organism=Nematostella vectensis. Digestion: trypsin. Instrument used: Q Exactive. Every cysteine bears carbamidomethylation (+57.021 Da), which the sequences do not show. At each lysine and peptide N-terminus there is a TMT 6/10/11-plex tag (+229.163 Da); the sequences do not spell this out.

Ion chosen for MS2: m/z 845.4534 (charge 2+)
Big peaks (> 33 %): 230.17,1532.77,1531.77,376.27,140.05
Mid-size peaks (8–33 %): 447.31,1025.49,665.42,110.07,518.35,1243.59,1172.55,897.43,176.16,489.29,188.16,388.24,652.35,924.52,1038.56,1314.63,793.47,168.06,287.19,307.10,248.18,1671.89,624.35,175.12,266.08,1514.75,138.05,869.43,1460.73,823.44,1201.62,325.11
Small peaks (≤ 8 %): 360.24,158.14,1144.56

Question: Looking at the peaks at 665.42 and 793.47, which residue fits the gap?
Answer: A difference of 128.05 is observed; it matches glutamine (Q), residue mass 128.06.

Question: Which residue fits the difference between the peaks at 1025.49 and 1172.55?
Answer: A gap of 147.06 fits phenylalanine (F), residue mass 147.07.

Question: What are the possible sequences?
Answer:
1) GTTYNMQFAAK | almost certain

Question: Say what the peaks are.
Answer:
mz,ion
376.27,y1
447.31,y2
518.35,y3
665.42,y4
793.47,y5
924.52,y6
1038.56,y7
1201.62,y8
287.19,b1
388.24,b2
489.29,b3
652.35,b4
897.43,b6
1025.49,b7
1172.55,b8
1243.59,b9
1314.63,b10
360.24,a2
624.35,a4
869.43,a6
1144.56,a8
230.17,tag ion

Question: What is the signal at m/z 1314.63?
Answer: For m/z 1314.63, the assignment is b10: the first 10 residues (GTTYNMQFAA), charge 1+.